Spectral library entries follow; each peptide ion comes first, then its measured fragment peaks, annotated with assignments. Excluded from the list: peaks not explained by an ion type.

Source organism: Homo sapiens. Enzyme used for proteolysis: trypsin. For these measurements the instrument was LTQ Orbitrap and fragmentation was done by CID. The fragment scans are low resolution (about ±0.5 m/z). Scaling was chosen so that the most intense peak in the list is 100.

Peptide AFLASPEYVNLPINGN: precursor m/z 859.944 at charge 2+
(497.30 5) y5-NH3
(514.25 55) y5
(559.31 5) a6
(627.50 20) y6
(716.41 26) b7
(1092.55 12) b10
(1205.40 100) b11
(1229.81 30) y11
(1316.71 38) y12
(1529.77 8) b14
Estimated confidence: 99%